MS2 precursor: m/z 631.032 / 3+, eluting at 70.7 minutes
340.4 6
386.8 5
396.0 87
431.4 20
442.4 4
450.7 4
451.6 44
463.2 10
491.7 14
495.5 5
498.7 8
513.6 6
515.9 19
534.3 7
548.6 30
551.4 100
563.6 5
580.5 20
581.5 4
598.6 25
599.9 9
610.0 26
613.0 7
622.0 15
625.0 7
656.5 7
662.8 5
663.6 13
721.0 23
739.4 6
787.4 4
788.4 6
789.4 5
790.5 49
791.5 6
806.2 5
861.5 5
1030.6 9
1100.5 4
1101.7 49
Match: [TMTpro]-ATVYYQAPLEK[TMTpro]
Match confidence: 99%
Formula: C76[13C]14H141N15[15N]4O24 | Calculated monoisotopic mass: 1890.0748 Da | Share of listed intensity explained: 71% | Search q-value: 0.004 | Protein's organism: Homo sapiens | Measured neutral mass: 1890.074 Da | Stretches of unproven order: A1-Y4, P8-L9
Peak assignments:
396.0 → y4(2+)
431.4 → y5(2+)
451.6 → y1 or b5(2+)
495.5 → y6(2+)
515.9 → b6(2+)
548.6 → a3
551.4 → b7(2+)
580.5 → y2
581.5 → y2 isotope
656.5 → b9(2+)
721.0 → b10(2+)
739.4 → b4
790.5 → y4
791.5 → y4 isotope
861.5 → y5
1030.6 → b6
1101.7 → b7

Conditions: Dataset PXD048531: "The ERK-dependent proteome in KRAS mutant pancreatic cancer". Sampled organism(s): Homo sapiens. Urea lysis, reduction/alkylation, LysC/trypsin digestion, TMTpro 16-plex labelling, high-pH RP fractionation (24 proteome fractions; Fe-NTA then TiO2 phosphoenrichment), nanoLC C18 120 min on Orbitrap Fusion Lumos, SPS-MS3 for proteome, HCD MS2 for phosphoproteome. Conditions of this sample: material: cultured cells; health: pancreatic ductal adenocarcinoma (KRAS mutant); extract: total peptides (global proteome); multiplexed conditions: SCH772984 1 uM vs vehicle (DMSO), 1 h and 24 h; fraction: 8. enzyme=trypsin. Data were collected with CID fragmentation on Orbitrap Fusion Lumos. Low-resolution MS/MS; allow 0.5 m/z on fragment masses.